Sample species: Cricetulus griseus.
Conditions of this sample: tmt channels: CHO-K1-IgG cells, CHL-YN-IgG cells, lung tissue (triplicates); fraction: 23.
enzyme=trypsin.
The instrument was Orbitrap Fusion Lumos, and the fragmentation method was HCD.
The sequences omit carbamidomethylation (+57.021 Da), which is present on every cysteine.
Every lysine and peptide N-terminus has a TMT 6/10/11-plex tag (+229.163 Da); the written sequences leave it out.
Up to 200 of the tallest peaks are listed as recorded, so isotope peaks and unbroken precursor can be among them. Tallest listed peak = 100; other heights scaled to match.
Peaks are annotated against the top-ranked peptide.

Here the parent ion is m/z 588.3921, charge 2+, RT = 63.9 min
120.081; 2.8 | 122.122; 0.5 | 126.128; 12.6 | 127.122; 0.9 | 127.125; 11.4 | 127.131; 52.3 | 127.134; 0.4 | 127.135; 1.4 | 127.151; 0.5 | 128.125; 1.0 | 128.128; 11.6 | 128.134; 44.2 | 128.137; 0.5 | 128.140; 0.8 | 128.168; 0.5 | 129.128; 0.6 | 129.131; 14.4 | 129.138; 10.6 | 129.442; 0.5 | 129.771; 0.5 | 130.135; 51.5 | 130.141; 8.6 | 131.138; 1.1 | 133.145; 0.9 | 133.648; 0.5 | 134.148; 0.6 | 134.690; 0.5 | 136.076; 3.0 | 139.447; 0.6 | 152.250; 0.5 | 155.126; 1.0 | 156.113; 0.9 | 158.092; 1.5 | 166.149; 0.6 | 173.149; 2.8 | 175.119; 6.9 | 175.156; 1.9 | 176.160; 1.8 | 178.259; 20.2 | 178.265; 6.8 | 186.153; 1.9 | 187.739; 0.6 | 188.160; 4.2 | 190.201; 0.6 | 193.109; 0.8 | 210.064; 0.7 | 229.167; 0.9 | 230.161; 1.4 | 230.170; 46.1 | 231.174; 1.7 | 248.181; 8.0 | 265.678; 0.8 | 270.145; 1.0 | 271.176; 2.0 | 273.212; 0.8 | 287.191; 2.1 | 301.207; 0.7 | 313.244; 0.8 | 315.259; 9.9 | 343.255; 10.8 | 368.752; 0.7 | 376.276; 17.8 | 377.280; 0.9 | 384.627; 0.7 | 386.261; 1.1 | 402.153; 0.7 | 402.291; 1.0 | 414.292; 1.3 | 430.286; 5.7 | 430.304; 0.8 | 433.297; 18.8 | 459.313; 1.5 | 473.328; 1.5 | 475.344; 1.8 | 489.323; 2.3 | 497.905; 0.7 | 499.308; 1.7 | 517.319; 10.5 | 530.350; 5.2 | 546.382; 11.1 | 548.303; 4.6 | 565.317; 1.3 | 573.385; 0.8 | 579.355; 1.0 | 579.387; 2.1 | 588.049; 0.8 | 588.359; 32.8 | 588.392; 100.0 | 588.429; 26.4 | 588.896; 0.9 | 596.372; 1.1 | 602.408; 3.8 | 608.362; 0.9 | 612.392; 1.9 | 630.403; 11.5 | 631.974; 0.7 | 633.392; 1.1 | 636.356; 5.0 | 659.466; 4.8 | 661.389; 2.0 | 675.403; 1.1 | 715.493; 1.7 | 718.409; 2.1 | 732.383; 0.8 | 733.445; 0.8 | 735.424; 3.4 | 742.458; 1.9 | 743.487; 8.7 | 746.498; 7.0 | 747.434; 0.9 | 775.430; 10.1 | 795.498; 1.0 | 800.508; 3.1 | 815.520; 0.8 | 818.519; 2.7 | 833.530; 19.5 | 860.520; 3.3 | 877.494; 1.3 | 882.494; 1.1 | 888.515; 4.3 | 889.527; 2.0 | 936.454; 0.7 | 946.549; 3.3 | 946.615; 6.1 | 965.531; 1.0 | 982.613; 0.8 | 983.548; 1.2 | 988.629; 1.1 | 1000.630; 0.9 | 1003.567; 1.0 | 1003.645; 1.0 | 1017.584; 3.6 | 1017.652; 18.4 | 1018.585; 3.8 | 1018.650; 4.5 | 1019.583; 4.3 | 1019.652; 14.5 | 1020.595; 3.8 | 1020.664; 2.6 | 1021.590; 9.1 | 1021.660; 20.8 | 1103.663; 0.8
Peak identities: tag reporter at 126.13, tag reporter at 127.12, tag reporter at 127.13, tag reporter at 127.13, tag reporter at 127.13, tag reporter at 127.14, tag reporter at 128.13, tag reporter at 128.13, tag reporter at 128.13, tag reporter at 128.14, tag reporter at 128.14, tag reporter at 129.13, tag reporter at 129.13, tag reporter at 129.14, tag reporter at 130.14, tag reporter at 130.14, tag reporter at 131.14, cleaved tag at 230.17, cleaved tag+i at 231.17, a1 at 315.26, b1 at 343.26, y1 at 376.28, y1+i at 377.28, a2 at 402.29, b2 at 430.29, y2 at 433.30, a3 at 489.32, b3-H2O at 499.31, b3 at 517.32, y3 at 546.38, p-H2O²⁺ at 579.39, p²⁺ at 588.39, p²⁺+i at 588.90, a4 at 602.41, b4-H2O at 612.39, b4 at 630.40, y4 at 659.47, a5 at 715.49, b5 at 743.49, y5 at 746.50, b6 at 800.51, y6-H2O at 815.52, y6 at 833.53
Assignment: LSSLLGK, 55%; LSSILGK, 20%; ISSIIGK, 20%
The sequence fits with Ile and with Leu.